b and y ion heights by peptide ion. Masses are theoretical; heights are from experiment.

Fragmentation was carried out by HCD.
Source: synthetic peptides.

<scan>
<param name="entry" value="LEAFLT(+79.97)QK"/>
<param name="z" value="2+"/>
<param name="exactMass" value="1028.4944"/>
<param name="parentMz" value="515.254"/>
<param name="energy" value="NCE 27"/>
<peak_mz>147.1128 243.1339 275.1714 314.1711 394.1911 456.1854 461.2395 569.2695 716.3379 787.3750 916.4176</peak_mz>
<rel_int>3.0 90.0 7.0 20.0 2.0 9.0 4.0 9.0 21.0 100.0 18.0</rel_int>
<ion>"y1" "b2" "y2" "b3" "y6²⁺" "y3" "b4" "y4" "y5" "y6" "y7"</ion>
</scan>

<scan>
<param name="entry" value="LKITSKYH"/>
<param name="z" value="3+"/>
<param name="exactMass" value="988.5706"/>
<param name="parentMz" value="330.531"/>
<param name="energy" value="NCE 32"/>
<peak_mz>156.0768 242.1863 319.1401 438.7505 447.2350 534.2671 635.3148 748.3988</peak_mz>
<rel_int>100.0 5.0 51.0 6.0 11.0 17.0 37.0 8.0</rel_int>
<ion>"y1" "b2" "y2" "y7²⁺" "y3" "y4" "y5" "y6"</ion>
</scan>

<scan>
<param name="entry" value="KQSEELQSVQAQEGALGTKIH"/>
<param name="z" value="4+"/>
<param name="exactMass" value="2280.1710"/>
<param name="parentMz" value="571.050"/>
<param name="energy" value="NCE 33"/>
<peak_mz>156.0768 257.1608 269.1608 278.1661 301.6426 334.7081 344.1928 358.1847 397.2558 398.7374 422.2140 463.2587 465.7300 473.2354 498.3035 515.2642 527.2880 555.3250 562.8066 602.2780 614.8120 626.8359 668.4090 676.3701 715.3621 718.3660 719.8860 739.4461 783.9153 796.4676 843.4207 925.5101 930.4527 1029.5211 1053.5687 1124.6058</peak_mz>
<rel_int>100.0 8.0 32.0 6.0 5.0 13.0 9.0 9.0 14.0 12.0 7.0 11.0 12.0 13.0 11.0 2.0 10.0 58.0 34.0 89.0 2.0 31.0 26.0 10.0 49.0 1.0 21.0 7.0 3.0 25.0 12.0 18.0 13.0 4.0 5.0 8.0</rel_int>
<ion>"y1" "b2" "y2" "y5²⁺" "b5²⁺" "y6²⁺" "b3" "b6²⁺" "y3" "y8²⁺" "b7²⁺" "y9²⁺" "b8²⁺" "b4" "y4" "b9²⁺" "y10²⁺" "y5" "y11²⁺" "b5" "b11²⁺" "y12²⁺" "y6" "y13²⁺" "b6" "y20³⁺" "y14²⁺" "y7" "y15²⁺" "y8" "b7" "y9" "b8" "b9" "y10" "y11"</ion>
</scan>